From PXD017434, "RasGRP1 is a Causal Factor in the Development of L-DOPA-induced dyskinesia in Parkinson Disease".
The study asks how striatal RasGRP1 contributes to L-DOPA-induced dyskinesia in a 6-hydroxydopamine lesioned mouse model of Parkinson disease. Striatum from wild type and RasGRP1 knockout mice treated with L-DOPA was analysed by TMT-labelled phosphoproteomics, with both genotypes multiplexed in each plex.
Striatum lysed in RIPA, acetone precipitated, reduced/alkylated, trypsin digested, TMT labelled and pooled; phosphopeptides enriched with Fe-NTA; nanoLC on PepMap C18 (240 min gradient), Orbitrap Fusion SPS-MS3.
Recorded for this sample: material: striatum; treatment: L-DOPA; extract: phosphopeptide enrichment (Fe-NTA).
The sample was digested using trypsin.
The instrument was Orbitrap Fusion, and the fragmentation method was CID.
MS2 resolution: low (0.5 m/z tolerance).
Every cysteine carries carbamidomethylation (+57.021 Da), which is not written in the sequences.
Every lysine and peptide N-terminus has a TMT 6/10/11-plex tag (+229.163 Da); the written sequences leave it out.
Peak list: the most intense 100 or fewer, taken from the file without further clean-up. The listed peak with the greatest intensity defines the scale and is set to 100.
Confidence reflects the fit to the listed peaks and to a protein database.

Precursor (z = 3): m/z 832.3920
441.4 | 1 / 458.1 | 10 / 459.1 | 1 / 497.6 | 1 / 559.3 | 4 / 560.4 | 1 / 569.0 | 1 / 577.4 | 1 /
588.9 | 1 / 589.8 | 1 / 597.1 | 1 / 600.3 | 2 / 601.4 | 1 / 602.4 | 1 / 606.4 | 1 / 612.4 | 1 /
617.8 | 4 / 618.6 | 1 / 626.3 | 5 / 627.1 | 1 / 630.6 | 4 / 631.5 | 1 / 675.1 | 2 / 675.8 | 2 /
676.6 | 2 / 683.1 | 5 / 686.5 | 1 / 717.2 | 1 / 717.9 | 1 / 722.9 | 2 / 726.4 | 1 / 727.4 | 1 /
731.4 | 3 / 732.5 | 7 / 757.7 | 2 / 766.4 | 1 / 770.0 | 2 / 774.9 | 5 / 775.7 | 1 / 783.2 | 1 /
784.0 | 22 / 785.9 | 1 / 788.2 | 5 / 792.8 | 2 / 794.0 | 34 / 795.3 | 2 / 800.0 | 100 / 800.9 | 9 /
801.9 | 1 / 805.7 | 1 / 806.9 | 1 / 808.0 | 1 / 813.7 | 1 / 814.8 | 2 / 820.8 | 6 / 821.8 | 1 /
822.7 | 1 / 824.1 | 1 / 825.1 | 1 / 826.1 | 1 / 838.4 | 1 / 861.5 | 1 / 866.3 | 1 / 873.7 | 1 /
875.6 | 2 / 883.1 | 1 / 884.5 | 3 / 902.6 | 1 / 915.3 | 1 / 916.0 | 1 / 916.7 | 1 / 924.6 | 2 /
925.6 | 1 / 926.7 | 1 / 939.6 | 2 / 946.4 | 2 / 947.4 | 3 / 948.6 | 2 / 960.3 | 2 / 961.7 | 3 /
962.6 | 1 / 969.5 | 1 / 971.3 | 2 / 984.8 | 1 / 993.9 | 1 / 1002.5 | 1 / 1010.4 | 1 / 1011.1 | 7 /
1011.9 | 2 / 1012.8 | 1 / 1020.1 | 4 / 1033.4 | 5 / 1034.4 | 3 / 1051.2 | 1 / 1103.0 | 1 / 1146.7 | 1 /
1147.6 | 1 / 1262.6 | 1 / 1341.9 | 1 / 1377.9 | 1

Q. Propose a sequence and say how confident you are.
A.
1. EAGLS[Phospho]QSHDDLSNTTATPSVR - 85%
2. EAGLSQS[Phospho]HDDLSNTTATPSVR - 15%

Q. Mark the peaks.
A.
y4 458.1
y4 iso1 459.1
y5 559.3
y5 iso1 560.4
b9(2+) 617.8
b10-H3PO4(2+) 626.3
b11-H3PO4(2+) 683.1
b11-H2O(2+) 722.9
y7 731.4
p-H3PO4(3+) 800.0